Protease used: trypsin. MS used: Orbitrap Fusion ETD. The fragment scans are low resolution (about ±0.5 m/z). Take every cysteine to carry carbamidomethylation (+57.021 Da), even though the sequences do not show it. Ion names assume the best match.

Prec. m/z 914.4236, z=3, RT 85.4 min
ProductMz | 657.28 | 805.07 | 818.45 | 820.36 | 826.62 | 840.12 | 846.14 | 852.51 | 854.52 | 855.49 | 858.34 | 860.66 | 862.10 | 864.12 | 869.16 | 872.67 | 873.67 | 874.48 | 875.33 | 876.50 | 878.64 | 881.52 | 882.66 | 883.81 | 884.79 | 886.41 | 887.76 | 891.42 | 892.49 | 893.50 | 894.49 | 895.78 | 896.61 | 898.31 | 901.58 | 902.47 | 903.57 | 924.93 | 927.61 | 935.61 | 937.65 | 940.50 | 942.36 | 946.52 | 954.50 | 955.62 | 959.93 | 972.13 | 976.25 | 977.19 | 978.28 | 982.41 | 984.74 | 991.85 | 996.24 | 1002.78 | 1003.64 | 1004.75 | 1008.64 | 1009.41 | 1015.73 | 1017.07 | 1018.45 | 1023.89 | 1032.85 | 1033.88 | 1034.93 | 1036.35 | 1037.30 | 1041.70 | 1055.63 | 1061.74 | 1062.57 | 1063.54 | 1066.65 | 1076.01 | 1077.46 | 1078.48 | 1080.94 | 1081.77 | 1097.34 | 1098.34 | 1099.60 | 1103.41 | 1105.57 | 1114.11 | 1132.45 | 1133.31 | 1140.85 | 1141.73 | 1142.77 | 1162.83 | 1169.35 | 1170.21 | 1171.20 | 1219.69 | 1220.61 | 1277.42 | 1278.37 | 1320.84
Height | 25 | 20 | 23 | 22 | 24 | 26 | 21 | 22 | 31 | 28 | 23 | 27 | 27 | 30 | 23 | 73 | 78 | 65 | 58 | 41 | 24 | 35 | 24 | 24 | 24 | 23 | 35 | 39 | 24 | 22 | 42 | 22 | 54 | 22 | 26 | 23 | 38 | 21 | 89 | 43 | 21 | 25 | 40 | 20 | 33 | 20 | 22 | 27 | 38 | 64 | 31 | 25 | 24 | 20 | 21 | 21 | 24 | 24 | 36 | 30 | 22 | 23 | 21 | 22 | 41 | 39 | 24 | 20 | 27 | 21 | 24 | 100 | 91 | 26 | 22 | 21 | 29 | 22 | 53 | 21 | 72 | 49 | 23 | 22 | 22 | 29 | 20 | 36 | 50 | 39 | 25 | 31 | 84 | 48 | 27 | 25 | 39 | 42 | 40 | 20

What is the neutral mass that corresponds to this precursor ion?
2740.249 Da, from (m/z − 1.00728) × 3.

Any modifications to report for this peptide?
Yes, it carries oxidation on M10.

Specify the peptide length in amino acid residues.
Length: 24 residues.

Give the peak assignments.
y5 = 657.28

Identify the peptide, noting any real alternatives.
VSDTGSAGLM[+15.9949]LVEFFAPWCGHCKR, 90%

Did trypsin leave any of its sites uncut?
Yes; the enzyme missed 1, after K23.

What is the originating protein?
Protein disulfide-isomerase A3 (Pdia3, P27773), residues 39 to 62.